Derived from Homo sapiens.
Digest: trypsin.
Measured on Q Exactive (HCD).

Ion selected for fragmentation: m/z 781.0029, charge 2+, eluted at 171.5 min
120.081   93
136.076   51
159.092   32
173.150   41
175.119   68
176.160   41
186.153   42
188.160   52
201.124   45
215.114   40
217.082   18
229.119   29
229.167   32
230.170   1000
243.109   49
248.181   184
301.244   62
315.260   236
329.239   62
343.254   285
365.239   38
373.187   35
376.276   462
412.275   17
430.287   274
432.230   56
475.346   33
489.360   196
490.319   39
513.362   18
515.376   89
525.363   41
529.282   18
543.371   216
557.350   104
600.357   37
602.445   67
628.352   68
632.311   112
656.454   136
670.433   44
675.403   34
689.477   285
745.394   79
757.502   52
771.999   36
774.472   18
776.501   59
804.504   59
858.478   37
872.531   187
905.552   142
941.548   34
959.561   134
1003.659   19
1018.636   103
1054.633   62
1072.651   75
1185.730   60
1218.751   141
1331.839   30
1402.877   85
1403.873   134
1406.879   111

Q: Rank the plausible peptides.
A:
1) [TMT6plex]-ISLLTDSLLK[TMT6plex] (secure)

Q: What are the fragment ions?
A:
201.124,int. SL
217.082,int. TD
230.170,cleaved tag
315.260,a1
343.254,b1
376.276,y1
412.275,b2-H2O
430.287,b2
489.360,y2
515.376,a3
525.363,b3-H2O
543.371,b3
602.445,y3
656.454,b4
689.477,y4
757.502,b5
771.999,precursor-H2O²⁺
804.504,y5
872.531,b6
905.552,y6
941.548,b7-H2O
959.561,b7
1018.636,y7
1054.633,b8-H2O
1072.651,b8
1185.730,b9
1218.751,y9

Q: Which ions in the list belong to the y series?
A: y1, y2, y3, y4, y5, y6, y7 and y9.